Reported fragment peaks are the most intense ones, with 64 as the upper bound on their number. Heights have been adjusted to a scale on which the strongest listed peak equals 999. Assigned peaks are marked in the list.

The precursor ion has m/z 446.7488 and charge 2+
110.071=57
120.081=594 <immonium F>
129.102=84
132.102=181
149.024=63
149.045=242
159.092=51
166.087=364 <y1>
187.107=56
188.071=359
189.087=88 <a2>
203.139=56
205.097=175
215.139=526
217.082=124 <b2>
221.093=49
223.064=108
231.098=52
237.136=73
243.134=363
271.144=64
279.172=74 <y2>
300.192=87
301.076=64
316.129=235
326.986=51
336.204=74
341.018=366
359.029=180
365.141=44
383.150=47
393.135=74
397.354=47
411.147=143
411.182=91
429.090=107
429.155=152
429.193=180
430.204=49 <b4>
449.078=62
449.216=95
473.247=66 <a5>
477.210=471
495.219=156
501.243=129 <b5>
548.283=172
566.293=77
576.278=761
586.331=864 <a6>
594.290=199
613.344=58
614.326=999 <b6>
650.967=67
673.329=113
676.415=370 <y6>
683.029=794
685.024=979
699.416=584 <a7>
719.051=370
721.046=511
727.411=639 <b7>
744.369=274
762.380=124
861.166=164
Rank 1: SEGRAIIF (confidence 95%)
Modifications: none; Formula: C40H65N11O12; Mass error: +1.8 ppm; Share of listed intensity explained: 33%; Cleavages seen: 5 of 7; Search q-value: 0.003; Protein's organism: Homo sapiens

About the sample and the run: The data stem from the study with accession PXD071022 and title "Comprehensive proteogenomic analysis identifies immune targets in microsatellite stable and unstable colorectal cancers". The material is from Homo sapiens. The analysis was done without digesting the sample with a protease. The data come from Orbitrap Ascend.